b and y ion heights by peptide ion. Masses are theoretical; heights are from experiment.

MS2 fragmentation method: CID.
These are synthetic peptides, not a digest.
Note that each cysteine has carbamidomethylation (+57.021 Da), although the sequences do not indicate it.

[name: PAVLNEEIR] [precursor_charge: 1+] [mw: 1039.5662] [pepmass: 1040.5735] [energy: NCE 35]
Mass & height % & label \\
381.250 & 14 & b4 \\
417.246 & 43 & y3 \\
495.293 & 18 & b5 \\
546.288 & 20 & y4 \\
624.335 & 27 & b6 \\
660.331 & 19 & y5 \\
753.378 & 100 & b7 \\
773.415 & 29 & y6 \\
866.462 & 78 & b8 \\
872.484 & 17 & y7 \\
943.521 & 26 & y8 \\
END

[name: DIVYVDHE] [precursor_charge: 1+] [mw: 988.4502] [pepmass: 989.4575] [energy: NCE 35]
Mass & height % & label \\
285.119 & 7 & y2 \\
328.187 & 7 & b3 \\
400.146 & 25 & y3 \\
491.250 & 14 & b4 \\
499.215 & 19 & y4 \\
590.318 & 9 & b5 \\
662.278 & 44 & y5 \\
705.345 & 6 & b6 \\
761.346 & 23 & y6 \\
842.404 & 100 & b7 \\
874.430 & 32 & y7 \\
END

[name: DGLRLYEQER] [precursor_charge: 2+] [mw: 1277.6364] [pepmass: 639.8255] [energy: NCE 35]
Mass & height % & label \\
432.220 & 7 & y3 \\
442.241 & 2 & b4 \\
555.325 & 1 & b5 \\
561.263 & 3 & y4 \\
582.312 & 100 & y9^2 \\
718.388 & 2 & b6 \\
724.326 & 6 & y5 \\
837.410 & 8 & y6 \\
847.431 & 7 & b7 \\
975.489 & 2 & b8 \\
1104.532 & 5 & b9 \\
END

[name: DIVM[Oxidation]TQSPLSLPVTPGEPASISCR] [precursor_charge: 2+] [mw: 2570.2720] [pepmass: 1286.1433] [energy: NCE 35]
Mass & height % & label \\
422.182 & 2 & y3 \\
622.298 & 2 & y5 \\
685.840 & 1 & y13^2 \\
704.328 & 2 & b6 \\
790.388 & 18 & y7 \\
791.360 & 10 & b7 \\
919.430 & 1 & y8 \\
976.452 & 2 & y9 \\
1001.497 & 4 & b9 \\
1073.504 & 61 & y10 \\
1088.529 & 4 & b10 \\
1122.554 & 2 & y21^2 \\
1174.552 & 38 & y11 \\
1201.613 & 31 & b11 \\
1370.673 & 100 & y13 \\
1397.734 & 9 & b13 \\
1483.757 & 8 & y14 \\
1498.782 & 11 & b14 \\
1570.789 & 9 & y15 \\
1780.926 & 7 & y17 \\
1781.899 & 12 & b17 \\
1867.958 & 4 & y18 \\
END

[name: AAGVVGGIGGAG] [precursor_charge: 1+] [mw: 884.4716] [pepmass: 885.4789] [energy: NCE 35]
Mass & height % & label \\
299.171 & 1 & b4 \\
398.240 & 2 & b5 \\
431.225 & 5 & y6 \\
455.261 & 3 & b6 \\
488.246 & 23 & y7 \\
512.283 & 8 & b7 \\
587.315 & 18 & y8 \\
625.367 & 46 & b8 \\
682.388 & 15 & b9 \\
686.383 & 3 & y9 \\
739.410 & 20 & b10 \\
743.405 & 11 & y10 \\
810.447 & 100 & b11 \\
END

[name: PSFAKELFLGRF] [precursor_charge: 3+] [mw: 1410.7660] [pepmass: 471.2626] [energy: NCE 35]
Mass & height % & label \\
185.092 & 7 & b2 \\
246.650 & 3 & y4^2 \\
320.184 & 5 & y5^2 \\
322.187 & 6 & y2 \\
330.671 & 4 & b6^2 \\
332.160 & 4 & b3 \\
376.726 & 2 & y6^2 \\
379.209 & 44 & y3 \\
387.213 & 12 & b7^2 \\
403.198 & 10 & b4 \\
460.747 & 9 & b8^2 \\
492.293 & 49 & y4 \\
505.295 & 7 & y8^2 \\
517.289 & 6 & b9^2 \\
531.293 & 7 & b5 \\
540.814 & 9 & y9^2 \\
545.800 & 1 & b10^2 \\
614.348 & 81 & y10^2 \\
623.851 & 1 & b11^2 \\
639.361 & 33 & y5 \\
657.864 & 100 & y11^2 \\
660.335 & 4 & b6 \\
752.445 & 9 & y6 \\
773.419 & 5 & b7 \\
881.488 & 5 & y7 \\
920.488 & 3 & b8 \\
END

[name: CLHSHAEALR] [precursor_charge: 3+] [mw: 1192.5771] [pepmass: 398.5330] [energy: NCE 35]
Mass & height % & label \\
274.122 & 10 & b2 \\
280.164 & 10 & y5^2 \\
318.140 & 24 & b5^2 \\
353.658 & 24 & b6^2 \\
359.240 & 24 & y3 \\
411.181 & 7 & b3 \\
418.179 & 10 & b7^2 \\
453.698 & 3 & b8^2 \\
460.738 & 100 & y8^2 \\
488.283 & 24 & y4 \\
517.281 & 7 & y9^2 \\
559.320 & 21 & y5 \\
635.272 & 7 & b5 \\
END

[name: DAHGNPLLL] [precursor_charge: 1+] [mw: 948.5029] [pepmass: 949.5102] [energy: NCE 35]
Mass & height % & label \\
324.130 & 1 & b3 \\
358.270 & 1 & y3 \\
381.152 & 1 & b4 \\
455.323 & 2 & y4 \\
495.195 & 18 & b5 \\
569.366 & 1 & y5 \\
592.247 & 3 & b6 \\
705.331 & 17 & b7 \\
763.446 & 11 & y7 \\
818.416 & 100 & b8 \\
834.483 & 18 & y8 \\
END

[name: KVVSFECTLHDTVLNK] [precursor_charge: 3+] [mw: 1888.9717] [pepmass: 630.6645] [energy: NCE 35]
Mass & height % & label \\
228.171 & 2 & b2 \\
261.156 & 4 & y2 \\
327.239 & 2 & b3 \\
374.240 & 4 & y3 \\
414.271 & 8 & b4 \\
470.267 & 2 & y8^2 \\
473.308 & 2 & y4 \\
520.790 & 1 & y9^2 \\
561.340 & 2 & b5 \\
574.356 & 6 & y5 \\
601.305 & 11 & b10^2 \\
658.819 & 4 & b11^2 \\
665.327 & 4 & y11^2 \\
689.383 & 8 & y6 \\
690.382 & 5 & b6 \\
709.343 & 3 & b12^2 \\
738.861 & 10 & y12^2 \\
758.877 & 9 & b13^2 \\
782.377 & 38 & y13^2 \\
815.419 & 11 & b14^2 \\
826.442 & 10 & y7 \\
831.911 & 100 & y14^2 \\
850.413 & 1 & b7 \\
872.440 & 13 & b15^2 \\
881.446 & 79 & y15^2 \\
939.526 & 2 & y8 \\
951.460 & 3 & b8 \\
1040.573 & 1 & y9 \\
1064.544 & 3 & b9 \\
END

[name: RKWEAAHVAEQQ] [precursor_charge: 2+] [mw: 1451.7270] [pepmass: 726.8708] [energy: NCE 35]
Mass & height % & label \\
275.135 & 6 & y2 \\
285.203 & 1 & b2 \\
404.178 & 1 & y3 \\
440.233 & 4 & b7^2 \\
471.283 & 2 & b3 \\
475.215 & 12 & y4 \\
489.767 & 9 & b8^2 \\
525.286 & 10 & b9^2 \\
574.283 & 7 & y5 \\
589.807 & 24 & b10^2 \\
600.325 & 14 & b4 \\
653.836 & 100 & b11^2 \\
671.362 & 7 & b5 \\
711.342 & 14 & y6 \\
742.399 & 18 & b6 \\
782.379 & 5 & y7 \\
853.416 & 8 & y8 \\
879.458 & 26 & b7 \\
978.527 & 48 & b8 \\
982.459 & 3 & y9 \\
1049.564 & 18 & b9 \\
1168.538 & 3 & y10 \\
1178.607 & 25 & b10 \\
1306.665 & 5 & b11 \\
END

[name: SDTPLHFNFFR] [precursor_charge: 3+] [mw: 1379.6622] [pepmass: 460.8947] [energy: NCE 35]
Mass & height % & label \\
175.119 & 4 & y1 \\
203.066 & 13 & b2 \\
304.114 & 5 & b3 \\
322.187 & 3 & y2 \\
365.687 & 4 & y5^2 \\
434.217 & 5 & y6^2 \\
469.256 & 3 & y3 \\
490.759 & 5 & y7^2 \\
530.248 & 3 & b9^2 \\
539.285 & 79 & y8^2 \\
583.299 & 1 & y4 \\
589.809 & 100 & y9^2 \\
647.322 & 5 & y10^2 \\
730.367 & 1 & y5 \\
END

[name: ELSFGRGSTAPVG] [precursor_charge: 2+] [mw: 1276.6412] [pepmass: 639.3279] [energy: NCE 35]
Mass & height % & label \\
243.134 & 2 & b2 \\
272.160 & 54 & y3 \\
330.166 & 1 & b3 \\
343.198 & 8 & y4 \\
444.245 & 2 & y5 \\
474.749 & 3 & y10^2 \\
477.234 & 2 & b4 \\
503.751 & 3 & b10^2 \\
518.265 & 14 & y11^2 \\
531.277 & 1 & y6 \\
534.256 & 5 & b5 \\
552.278 & 26 & b11^2 \\
574.807 & 3 & y12^2 \\
588.299 & 16 & y7 \\
601.812 & 53 & b12^2 \\
690.357 & 4 & b6 \\
744.400 & 2 & y8 \\
747.378 & 1 & b7 \\
801.421 & 10 & y9 \\
834.410 & 6 & b8 \\
935.458 & 13 & b9 \\
948.490 & 6 & y10 \\
1006.495 & 100 & b10 \\
1035.522 & 12 & y11 \\
END

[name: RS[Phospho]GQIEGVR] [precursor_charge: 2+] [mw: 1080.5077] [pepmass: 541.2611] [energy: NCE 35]
Mass & height % & label \\
175.119 & 37 & y1 \\
255.097 & 3 & b4^2 \\
274.187 & 3 & y2 \\
287.171 & 3 & y5^2 \\
324.107 & 55 & b2 \\
331.209 & 81 & y3 \\
351.201 & 5 & y6^2 \\
376.160 & 2 & b6^2 \\
379.711 & 6 & y7^2 \\
381.128 & 5 & b3 \\
404.671 & 2 & b7^2 \\
460.251 & 49 & y4 \\
463.211 & 11 & y8^2 \\
509.187 & 86 & b4 \\
573.336 & 29 & y5 \\
622.271 & 27 & b5 \\
701.394 & 8 & y6 \\
751.313 & 50 & b6 \\
758.416 & 100 & y7 \\
808.335 & 6 & b7 \\
907.403 & 56 & b8 \\
925.414 & 7 & y8 \\
END